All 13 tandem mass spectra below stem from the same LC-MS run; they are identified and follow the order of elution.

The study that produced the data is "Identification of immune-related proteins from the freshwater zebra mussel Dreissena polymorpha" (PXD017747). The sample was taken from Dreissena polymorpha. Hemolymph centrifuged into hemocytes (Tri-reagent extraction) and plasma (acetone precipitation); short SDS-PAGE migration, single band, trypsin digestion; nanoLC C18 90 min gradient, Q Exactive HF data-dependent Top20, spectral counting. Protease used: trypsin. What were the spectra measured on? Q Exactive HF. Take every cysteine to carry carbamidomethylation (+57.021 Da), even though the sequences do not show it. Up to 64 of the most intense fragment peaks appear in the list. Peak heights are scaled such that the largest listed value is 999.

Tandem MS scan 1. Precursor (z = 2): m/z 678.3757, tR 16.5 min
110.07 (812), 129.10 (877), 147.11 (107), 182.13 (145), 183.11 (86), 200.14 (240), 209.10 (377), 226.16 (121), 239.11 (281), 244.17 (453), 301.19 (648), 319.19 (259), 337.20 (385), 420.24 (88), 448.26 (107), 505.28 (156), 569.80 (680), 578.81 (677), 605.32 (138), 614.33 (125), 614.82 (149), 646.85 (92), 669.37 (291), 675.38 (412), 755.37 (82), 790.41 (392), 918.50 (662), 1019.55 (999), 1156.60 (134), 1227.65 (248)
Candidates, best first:
* KAHTKDGLGFGPK: very high
Modified residues: none
Monoisotopic mass: 1354.7357 Da
Matched intensity: 97%
From protein: Transgelin (DPMN_050046, A0A9D4CG07)
Order not shown by the fragments: G7-L8
Marked peaks: 147.11 (y1 +K), 244.17 (y2 +P), 301.19 (y3 +G), 448.26 (y4 +F), 505.28 (y5 +G), 675.38 (y7 +GL), 790.41 (y8 +D), 918.50 (y9 +K), 1019.55 (y10 +T), 1156.60 (y11 +H), 578.81 (y11^2+), 1227.65 (y12 +A), 614.33 (y12^2+), 200.14 (b2 +KA), 337.20 (b3 +H), 605.32 (b12^2+), 129.10 (y1-H2O), 226.16 (y2-H2O), 569.80 (y11-H2O^2+), 182.13 (b2-H2O), 183.11 (b2-NH3), 319.19 (b3-H2O), 420.24 (b4-H2O), 669.37 (parent-H2O^2+), 209.10 (internal AH), 239.11 (internal HT), 110.07 (imm(H))

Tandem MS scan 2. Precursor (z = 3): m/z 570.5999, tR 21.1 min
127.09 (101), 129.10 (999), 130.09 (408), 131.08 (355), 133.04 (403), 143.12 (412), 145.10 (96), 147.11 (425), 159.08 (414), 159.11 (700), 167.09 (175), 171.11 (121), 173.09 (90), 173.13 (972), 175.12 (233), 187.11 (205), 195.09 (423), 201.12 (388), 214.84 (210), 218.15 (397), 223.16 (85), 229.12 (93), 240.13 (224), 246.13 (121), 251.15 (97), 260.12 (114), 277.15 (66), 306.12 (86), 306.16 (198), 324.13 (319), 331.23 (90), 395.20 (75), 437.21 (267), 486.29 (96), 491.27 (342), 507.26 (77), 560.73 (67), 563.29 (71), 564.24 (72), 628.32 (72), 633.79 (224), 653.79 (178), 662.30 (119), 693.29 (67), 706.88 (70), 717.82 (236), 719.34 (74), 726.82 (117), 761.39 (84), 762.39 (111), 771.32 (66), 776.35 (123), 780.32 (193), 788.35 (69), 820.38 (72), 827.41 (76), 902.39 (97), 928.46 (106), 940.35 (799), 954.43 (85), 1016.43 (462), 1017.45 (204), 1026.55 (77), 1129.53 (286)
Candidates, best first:
* ASVEGHLNNCHCLAK: very high
Modified residues: only the fixed ones
Monoisotopic mass: 1708.7774 Da
Matched intensity: 52%
From protein: Uncharacterized protein (DPMN_007433, A0A9D4MVU8)
Order not shown by the fragments: A1-S2
Marked peaks: 147.11 (y1 +K), 218.15 (y2 +A), 331.23 (y3 +L), 491.27 (y4 +C), 628.32 (y5 +H), 788.35 (y6 +C), 902.39 (y7 +N), 1016.43 (y8 +N), 1129.53 (y9 +L), 633.79 (y10^2+ +H), 662.30 (y11^2+ +G), 726.82 (y12^2+ +E), 776.35 (y13^2+ +V), 159.08 (b2 +AS), 129.10 (y1-H2O), 130.09 (y1-NH3), 201.12 (y2-NH3), 306.16 (y5-NH3^2+), 771.32 (y6-NH3), 653.79 (y11-NH3^2+), 717.82 (y12-H2O^2+), 240.13 (b3-H2O), 131.08 (a2), 306.12 (internal EGH-H2O), 324.13 (internal EGH), 437.21 (internal EGHL), 133.04 (imm(C(cam)))

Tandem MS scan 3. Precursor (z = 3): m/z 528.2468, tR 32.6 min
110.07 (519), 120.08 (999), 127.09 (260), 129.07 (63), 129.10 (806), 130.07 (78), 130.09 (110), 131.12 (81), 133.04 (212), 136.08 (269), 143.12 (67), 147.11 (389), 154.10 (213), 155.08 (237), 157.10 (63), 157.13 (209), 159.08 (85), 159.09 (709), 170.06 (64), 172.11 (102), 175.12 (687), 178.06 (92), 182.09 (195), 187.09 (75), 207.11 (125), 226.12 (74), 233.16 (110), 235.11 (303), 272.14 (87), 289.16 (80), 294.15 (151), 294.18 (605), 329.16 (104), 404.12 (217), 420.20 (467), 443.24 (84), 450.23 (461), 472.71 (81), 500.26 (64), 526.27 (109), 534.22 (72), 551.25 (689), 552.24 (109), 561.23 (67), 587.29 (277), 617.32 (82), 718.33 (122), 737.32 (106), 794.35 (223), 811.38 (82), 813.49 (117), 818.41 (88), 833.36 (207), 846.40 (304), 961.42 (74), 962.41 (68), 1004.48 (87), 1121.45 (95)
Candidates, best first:
* RQTGTTGSGWMMNR: very high
Modified residues: none
Monoisotopic mass: 1581.7140 Da
Matched intensity: 29%
From protein: Ras GTPase-activating-like protein IQGAP1 (DPMN_106592, A0A9D4K591)
Order not shown by the fragments: R1-G4, T5-S8
Marked peaks: 175.12 (y1 +R), 289.16 (y2 +N), 420.20 (y3 +M), 551.25 (y4 +M), 737.32 (y5 +W), 794.35 (y6 +G), 443.24 (b4), 846.40 (b9), 272.14 (y2-NH3), 534.22 (y4-NH3), 526.27 (b5-H2O), 818.41 (a9), 159.09 (imm(W))

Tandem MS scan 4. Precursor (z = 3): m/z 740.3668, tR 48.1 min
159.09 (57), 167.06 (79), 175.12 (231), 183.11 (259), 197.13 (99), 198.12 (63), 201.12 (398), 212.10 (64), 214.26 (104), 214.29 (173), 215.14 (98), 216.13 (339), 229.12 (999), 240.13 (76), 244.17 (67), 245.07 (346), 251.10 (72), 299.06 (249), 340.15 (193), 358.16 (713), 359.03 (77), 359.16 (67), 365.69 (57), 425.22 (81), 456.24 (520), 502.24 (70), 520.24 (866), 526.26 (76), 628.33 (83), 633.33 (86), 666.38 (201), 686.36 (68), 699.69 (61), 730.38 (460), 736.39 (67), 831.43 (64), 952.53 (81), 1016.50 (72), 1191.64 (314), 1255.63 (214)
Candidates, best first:
* LDEIDYSKPAAGQTPLPM(+15.99)EK: high
Modified residues: oxidation on M18
Monoisotopic mass: 2218.0828 Da
Matched intensity: 75%
From protein: succinate dehydrogenase (DPMN_021450, A0A9D4NM66)
Order not shown by the fragments: L1-D2, I4-K8, P9-A11, G12-Q13, P17-K20
Marked peaks: 520.24 (y4), 633.33 (y5 +L), 730.38 (y6 +P), 365.69 (y6^2+), 831.43 (y7 +T), 1016.50 (y9 +GQ), 1255.63 (y12 +PAA), 628.33 (y12^2+), 229.12 (b2 +LD), 358.16 (b3 +E), 456.24 (y4-CH4SO), 666.38 (y6-CH4SO), 1191.64 (y12-CH4SO), 340.15 (b3-H2O), 201.12 (a2), 198.12 (internal SK-H2O), 216.13 (internal SK), 240.13 (internal PAA), 245.07 (internal DE), 251.10 (internal YS), 526.26 (internal PAAGQT)

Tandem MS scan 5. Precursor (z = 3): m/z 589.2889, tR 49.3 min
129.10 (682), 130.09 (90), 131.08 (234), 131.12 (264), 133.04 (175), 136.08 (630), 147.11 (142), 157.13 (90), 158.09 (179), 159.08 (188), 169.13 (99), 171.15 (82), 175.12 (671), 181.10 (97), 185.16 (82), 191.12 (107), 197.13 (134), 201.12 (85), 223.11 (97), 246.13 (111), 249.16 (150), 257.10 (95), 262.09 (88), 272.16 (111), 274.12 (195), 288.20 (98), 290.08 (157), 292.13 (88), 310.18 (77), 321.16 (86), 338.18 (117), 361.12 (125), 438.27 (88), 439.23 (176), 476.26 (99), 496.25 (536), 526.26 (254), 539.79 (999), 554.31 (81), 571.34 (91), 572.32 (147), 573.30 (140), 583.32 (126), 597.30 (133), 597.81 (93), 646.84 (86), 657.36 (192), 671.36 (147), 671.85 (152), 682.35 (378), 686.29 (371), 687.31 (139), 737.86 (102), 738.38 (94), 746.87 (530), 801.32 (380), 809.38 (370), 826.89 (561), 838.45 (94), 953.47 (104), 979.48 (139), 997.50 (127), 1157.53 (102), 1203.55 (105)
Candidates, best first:
* ICEAVDLRPTDYSAR: very high
Modified residues: only the fixed ones
Monoisotopic mass: 1764.8465 Da
Matched intensity: 51%
From protein: Protein kinase C (DPMN_093757, A0A9D4L651)
Order not shown by the fragments: L7-R8, P9-D11, Y12-A14
Marked peaks: 175.12 (y1 +R), 496.25 (y4 +YSA), 809.38 (y7 +PTD), 539.79 (y9^2+ +LR), 597.30 (y10^2+ +D), 646.84 (y11^2+ +V), 682.35 (y12^2+ +A), 746.87 (y13^2+ +E), 826.89 (y14^2+ +C), 274.12 (b2 +IC), 158.09 (y1-NH3), 737.86 (y13-H2O^2+), 246.13 (a2), 131.08 (internal SA-CO), 159.08 (internal SA), 262.09 (internal CE-CO), 290.08 (internal CE), 361.12 (internal CEA), 133.04 (imm(C(cam))), 136.08 (imm(Y))

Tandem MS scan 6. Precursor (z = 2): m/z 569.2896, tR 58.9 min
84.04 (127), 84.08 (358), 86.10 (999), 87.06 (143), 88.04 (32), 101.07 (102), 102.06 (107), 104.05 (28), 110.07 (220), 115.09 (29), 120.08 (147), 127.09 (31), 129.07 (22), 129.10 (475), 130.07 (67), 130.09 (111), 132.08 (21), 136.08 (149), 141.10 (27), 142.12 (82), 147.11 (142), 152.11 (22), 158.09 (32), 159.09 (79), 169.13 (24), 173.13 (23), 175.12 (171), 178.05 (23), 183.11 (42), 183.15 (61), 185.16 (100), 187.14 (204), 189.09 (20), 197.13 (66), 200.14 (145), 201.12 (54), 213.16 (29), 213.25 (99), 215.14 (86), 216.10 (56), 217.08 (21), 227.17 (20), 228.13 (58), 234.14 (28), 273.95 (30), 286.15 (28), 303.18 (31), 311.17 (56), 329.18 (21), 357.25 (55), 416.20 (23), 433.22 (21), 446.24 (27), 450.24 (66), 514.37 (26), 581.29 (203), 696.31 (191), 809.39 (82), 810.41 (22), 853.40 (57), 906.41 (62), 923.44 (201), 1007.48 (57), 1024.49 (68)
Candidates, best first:
* LTNLDMFQR: very high
Modified residues: none
Monoisotopic mass: 1136.5648 Da
Matched intensity: 55%
From protein: Phospholipase B-like (DPMN_083818, A0A9D4BIT9)
Order not shown by the fragments: none
Marked peaks: 175.12 (y1 +R), 303.18 (y2 +Q), 450.24 (y3 +F), 581.29 (y4 +M), 696.31 (y5 +D), 809.39 (y6 +L), 923.44 (y7 +N), 1024.49 (y8 +T), 215.14 (b2 +LT), 329.18 (b3 +N), 158.09 (y1-NH3), 286.15 (y2-NH3), 433.22 (y3-NH3), 906.41 (y7-NH3), 197.13 (b2-H2O), 311.17 (b3-H2O), 187.14 (a2), 200.14 (internal NL-CO), 216.10 (internal TN), 228.13 (internal NL), 84.04 (imm(Q-NH3)), 86.10 (imm(L/I)), 87.06 (imm(N)), 88.04 (imm(D)), 101.07 (imm(Q)), 104.05 (imm(M)), 120.08 (imm(F))

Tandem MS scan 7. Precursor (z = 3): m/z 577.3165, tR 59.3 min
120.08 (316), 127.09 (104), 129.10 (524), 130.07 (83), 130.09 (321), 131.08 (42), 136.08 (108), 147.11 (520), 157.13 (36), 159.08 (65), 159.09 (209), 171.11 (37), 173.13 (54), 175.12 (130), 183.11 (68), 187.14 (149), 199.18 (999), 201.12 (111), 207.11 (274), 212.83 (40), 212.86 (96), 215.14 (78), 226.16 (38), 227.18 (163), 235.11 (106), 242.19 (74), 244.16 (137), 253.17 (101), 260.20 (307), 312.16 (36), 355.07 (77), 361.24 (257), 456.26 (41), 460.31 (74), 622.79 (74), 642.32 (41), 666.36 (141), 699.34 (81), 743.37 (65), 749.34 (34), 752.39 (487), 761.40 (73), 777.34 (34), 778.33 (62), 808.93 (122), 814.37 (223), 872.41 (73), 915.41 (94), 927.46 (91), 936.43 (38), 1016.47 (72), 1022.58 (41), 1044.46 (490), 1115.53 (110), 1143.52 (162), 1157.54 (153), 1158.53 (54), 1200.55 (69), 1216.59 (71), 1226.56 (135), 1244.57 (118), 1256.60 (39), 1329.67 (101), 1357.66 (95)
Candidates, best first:
* LLGDALRADDTEVTLK: high
Modified residues: none
Monoisotopic mass: 1728.9258 Da
Matched intensity: 43%
From protein: Signal transducer and activator of transcription (DPMN_153371, A0A9D4FPU1)
Order not shown by the fragments: G3-D4, A5-E12
Marked peaks: 147.11 (y1 +K), 260.20 (y2 +L), 361.24 (y3 +T), 460.31 (y4 +V), 666.36 (y12^2+), 752.39 (y14^2+ +GD), 808.93 (y15^2+ +L), 227.18 (b2 +LL), 129.10 (y1-H2O), 130.09 (y1-NH3), 242.19 (y2-H2O), 199.18 (a2)

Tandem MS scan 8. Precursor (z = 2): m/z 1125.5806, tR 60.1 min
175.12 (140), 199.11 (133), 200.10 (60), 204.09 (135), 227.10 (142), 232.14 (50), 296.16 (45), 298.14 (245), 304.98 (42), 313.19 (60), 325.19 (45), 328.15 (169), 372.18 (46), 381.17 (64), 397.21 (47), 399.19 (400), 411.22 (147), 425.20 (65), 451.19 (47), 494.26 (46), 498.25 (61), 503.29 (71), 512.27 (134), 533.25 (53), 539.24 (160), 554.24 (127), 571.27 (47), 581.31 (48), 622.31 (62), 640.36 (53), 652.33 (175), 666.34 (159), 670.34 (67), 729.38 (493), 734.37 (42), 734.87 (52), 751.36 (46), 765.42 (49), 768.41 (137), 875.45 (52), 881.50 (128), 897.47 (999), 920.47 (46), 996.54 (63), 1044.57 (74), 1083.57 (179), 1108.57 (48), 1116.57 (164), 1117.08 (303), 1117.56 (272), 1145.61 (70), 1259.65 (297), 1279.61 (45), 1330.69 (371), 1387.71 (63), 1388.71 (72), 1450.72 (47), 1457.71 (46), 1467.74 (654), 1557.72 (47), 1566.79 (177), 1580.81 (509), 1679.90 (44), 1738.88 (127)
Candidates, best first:
* TPEAISAPATEVSVPAPVQEEK: very high
Modified residues: none
Monoisotopic mass: 2249.1427 Da
Matched intensity: 53%
From protein: FHA domain-containing protein (DPMN_065973, A0A9D3YWY0)
Order not shown by the fragments: T1-P2, S6-A7, P8-V12, P15-A16, P17-V18, Q19-K22
Marked peaks: 533.25 (y4), 729.38 (y6 +PV), 897.47 (y8 +PA), 996.54 (y9 +V), 1083.57 (y10 +S), 1580.81 (y15), 1738.88 (y17 +SA), 199.11 (b2 +TP), 328.15 (b3 +E), 399.19 (b4 +A), 512.27 (b5 +I), 670.34 (b7 +SA), 381.17 (b4-H2O), 494.26 (b5-H2O), 652.33 (b7-H2O), 1116.57 (parent-H2O^2+), 1117.08 (parent-NH3^2+), 227.10 (internal PE), 298.14 (internal PEA), 325.19 (internal PVQ), 411.22 (internal PEAI), 498.25 (internal PEAIS), 622.31 (internal PAPVQE)

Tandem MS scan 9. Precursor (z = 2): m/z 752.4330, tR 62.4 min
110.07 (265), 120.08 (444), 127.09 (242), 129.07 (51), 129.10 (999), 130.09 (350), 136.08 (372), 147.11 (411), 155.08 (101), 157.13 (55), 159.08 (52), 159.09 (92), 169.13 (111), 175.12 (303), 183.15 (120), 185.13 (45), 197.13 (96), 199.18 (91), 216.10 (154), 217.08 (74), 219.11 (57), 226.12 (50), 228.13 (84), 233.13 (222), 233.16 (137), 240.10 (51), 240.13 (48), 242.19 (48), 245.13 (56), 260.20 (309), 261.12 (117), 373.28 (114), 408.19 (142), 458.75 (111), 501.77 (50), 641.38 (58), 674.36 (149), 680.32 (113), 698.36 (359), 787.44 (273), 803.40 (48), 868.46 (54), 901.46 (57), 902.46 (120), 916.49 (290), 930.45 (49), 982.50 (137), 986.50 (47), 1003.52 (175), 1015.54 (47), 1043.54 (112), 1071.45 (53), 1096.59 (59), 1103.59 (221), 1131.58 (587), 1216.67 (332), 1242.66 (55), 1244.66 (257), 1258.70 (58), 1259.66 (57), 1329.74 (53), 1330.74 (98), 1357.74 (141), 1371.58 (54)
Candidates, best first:
* AFRDLALESQILK: very high
Modified residues: none
Monoisotopic mass: 1502.8457 Da
Matched intensity: 52%
Order not shown by the fragments: A1-F2, R3-A6
Marked peaks: 147.11 (y1 +K), 260.20 (y2 +L), 373.28 (y3 +I), 219.11 (b2 +AF), 674.36 (b6), 787.44 (b7 +L), 916.49 (b8 +E), 458.75 (b8^2+), 1003.52 (b9 +S), 1131.58 (b10 +Q), 1244.66 (b11 +I), 1357.74 (b12 +L), 129.10 (y1-H2O), 130.09 (y1-NH3), 242.19 (y2-H2O), 986.50 (b9-NH3), 1103.59 (a10), 1216.67 (a11), 120.08 (imm(F))

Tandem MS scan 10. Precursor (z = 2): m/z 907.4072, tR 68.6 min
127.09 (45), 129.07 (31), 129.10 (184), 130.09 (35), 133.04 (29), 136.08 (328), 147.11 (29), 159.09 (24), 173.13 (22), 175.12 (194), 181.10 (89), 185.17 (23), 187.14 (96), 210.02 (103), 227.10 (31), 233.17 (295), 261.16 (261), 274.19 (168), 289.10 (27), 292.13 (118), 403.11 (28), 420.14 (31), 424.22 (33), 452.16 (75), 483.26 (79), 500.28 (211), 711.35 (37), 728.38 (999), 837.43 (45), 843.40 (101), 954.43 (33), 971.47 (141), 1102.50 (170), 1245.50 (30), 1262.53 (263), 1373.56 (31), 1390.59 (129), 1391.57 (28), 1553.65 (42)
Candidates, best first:
* FLYQCMQDPMPEVR: very high
Modified residues: only the fixed ones
Monoisotopic mass: 1812.7997 Da
Matched intensity: 83%
From protein: Importin N-terminal domain-containing protein (DPMN_081712, A0A9D3Y6T4)
Order not shown by the fragments: F1-L2, P9-M10, P11-E12
Marked peaks: 175.12 (y1 +R), 274.19 (y2 +V), 500.28 (y4 +PE), 728.38 (y6 +PM), 843.40 (y7 +D), 971.47 (y8 +Q), 1102.50 (y9 +M), 1262.53 (y10 +C), 1390.59 (y11 +Q), 1553.65 (y12 +Y), 261.16 (b2 +FL), 424.22 (b3 +Y), 483.26 (y4-NH3), 711.35 (y6-NH3), 954.43 (y8-NH3), 1245.50 (y10-NH3), 1373.56 (y11-NH3), 233.17 (a2), 227.10 (internal PE), 289.10 (internal QC), 292.13 (internal YQ), 420.14 (internal QCM), 452.16 (internal YQC), 133.04 (imm(C(cam))), 136.08 (imm(Y))

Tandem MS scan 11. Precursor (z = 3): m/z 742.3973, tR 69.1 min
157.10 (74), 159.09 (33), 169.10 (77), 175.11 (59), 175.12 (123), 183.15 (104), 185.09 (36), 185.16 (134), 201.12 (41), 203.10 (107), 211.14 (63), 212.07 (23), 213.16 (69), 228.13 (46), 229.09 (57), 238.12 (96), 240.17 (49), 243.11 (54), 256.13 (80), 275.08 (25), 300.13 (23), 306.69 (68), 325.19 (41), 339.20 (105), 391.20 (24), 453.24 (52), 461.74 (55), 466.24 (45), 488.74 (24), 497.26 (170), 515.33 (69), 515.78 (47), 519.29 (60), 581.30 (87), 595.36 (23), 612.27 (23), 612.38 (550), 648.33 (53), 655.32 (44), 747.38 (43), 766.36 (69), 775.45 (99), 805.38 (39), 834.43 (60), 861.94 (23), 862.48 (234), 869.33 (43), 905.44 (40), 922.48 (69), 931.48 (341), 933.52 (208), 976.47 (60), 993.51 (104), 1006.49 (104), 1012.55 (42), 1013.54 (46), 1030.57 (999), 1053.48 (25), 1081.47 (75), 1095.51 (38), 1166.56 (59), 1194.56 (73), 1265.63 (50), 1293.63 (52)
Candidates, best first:
* TTPLQNQLNNAPASYPGGLLR: high
Modified residues: none
Monoisotopic mass: 2224.1600 Da
Matched intensity: 63%
From protein: Protein DD3-3 (DPMN_035789, A0A9D4MAC3)
Order not shown by the fragments: P3-A11, G17-L20
Marked peaks: 175.12 (y1 +R), 515.33 (y5), 612.38 (y6 +P), 306.69 (y6^2+), 775.45 (y7 +Y), 862.48 (y8 +S), 933.52 (y9 +A), 1030.57 (y10 +P), 515.78 (y10^2+), 203.10 (b2 +TT), 595.36 (y6-NH3), 1012.55 (y10-H2O), 1013.54 (y10-NH3), 834.43 (y16-NH3^2+), 185.09 (b2-H2O), 993.51 (b9-NH3), 175.11 (a2), 169.10 (internal AP), 183.15 (internal PL-CO), 211.14 (internal PL), 228.13 (internal LN), 229.09 (internal NN), 238.12 (internal PAS-H2O), 243.11 (internal QN), 256.13 (internal PAS), 300.13 (internal NNA), 325.19 (internal PGGL), 339.20 (internal PLQ), 581.30 (internal PLQNQ)

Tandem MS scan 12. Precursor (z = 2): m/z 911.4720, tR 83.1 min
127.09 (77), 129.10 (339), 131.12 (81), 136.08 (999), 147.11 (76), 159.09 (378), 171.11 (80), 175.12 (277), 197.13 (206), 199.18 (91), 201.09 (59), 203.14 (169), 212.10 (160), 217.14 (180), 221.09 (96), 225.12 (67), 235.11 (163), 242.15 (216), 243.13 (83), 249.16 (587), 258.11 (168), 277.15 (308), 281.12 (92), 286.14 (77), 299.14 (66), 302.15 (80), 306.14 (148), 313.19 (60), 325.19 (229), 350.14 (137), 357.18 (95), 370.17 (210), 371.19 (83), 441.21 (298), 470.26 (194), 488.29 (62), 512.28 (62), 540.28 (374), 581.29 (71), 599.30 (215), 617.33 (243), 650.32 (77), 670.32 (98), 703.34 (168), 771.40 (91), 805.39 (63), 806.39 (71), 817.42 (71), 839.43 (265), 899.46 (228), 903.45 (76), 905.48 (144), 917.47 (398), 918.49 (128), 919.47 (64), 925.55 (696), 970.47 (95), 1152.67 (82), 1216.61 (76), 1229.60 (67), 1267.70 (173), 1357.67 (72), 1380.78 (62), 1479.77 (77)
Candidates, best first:
* VGEALFATQPGSGAAVYLA: high
Modified residues: none
Monoisotopic mass: 1820.9309 Da
Matched intensity: 37%
Order not shown by the fragments: V1-E3, A7-Q9, P10-A15, V16-Y17, L18-A19
Marked peaks: 203.14 (y2 +LA), 905.48 (y10), 286.14 (b3 +VGE), 357.18 (b4 +A), 470.26 (b5 +L), 617.33 (b6 +F), 917.47 (b9 +ATQ), 1357.67 (b15), 771.40 (b8-H2O), 899.46 (b9-H2O), 129.10 (a2), 242.15 (internal AAV), 258.11 (internal GEA), 299.14 (internal PGSG), 370.17 (internal QPGS), 371.19 (internal GEAL), 441.21 (internal PGSGAA), 136.08 (imm(Y))

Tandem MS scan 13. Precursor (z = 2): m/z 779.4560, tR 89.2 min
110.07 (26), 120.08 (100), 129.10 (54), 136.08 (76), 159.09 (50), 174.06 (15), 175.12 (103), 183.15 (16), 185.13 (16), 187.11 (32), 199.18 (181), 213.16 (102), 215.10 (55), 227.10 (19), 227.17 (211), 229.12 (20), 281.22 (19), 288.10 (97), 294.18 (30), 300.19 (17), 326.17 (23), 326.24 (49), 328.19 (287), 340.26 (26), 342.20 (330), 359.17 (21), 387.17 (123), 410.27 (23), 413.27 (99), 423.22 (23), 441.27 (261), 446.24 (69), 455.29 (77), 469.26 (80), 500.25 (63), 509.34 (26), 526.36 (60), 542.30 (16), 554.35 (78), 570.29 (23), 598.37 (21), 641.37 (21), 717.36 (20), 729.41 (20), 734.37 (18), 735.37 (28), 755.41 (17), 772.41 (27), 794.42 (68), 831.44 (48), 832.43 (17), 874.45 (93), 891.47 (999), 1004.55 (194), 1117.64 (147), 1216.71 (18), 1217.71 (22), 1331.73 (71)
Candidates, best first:
* ILDVLLPPVEFFR: very high
Modified residues: none
Monoisotopic mass: 1556.8967 Da
Matched intensity: 79%
From protein: Vitellogenin domain-containing protein (DPMN_026668, A0A9D4LTV2)
Order not shown by the fragments: P8-E10
Marked peaks: 175.12 (y1 +R), 469.26 (y3 +FF), 794.42 (y6 +PVE), 891.47 (y7 +P), 446.24 (y7^2+), 1004.55 (y8 +L), 1117.64 (y9 +L), 1216.71 (y10 +V), 1331.73 (y11 +D), 227.17 (b2 +IL), 342.20 (b3 +D), 441.27 (b4 +V), 554.35 (b5 +L), 874.45 (y7-NH3), 199.18 (a2), 413.27 (a4), 526.36 (a5), 187.11 (internal DV-CO), 213.16 (internal VL), 215.10 (internal DV), 229.12 (internal LD), 294.18 (internal PPV), 326.17 (internal PVE), 326.24 (internal VLL), 328.19 (internal LDV), 423.22 (internal PPVE), 570.29 (internal PPVEF), 717.36 (internal PPVEFF), 120.08 (imm(F)), 1217.71 (y10 isotope)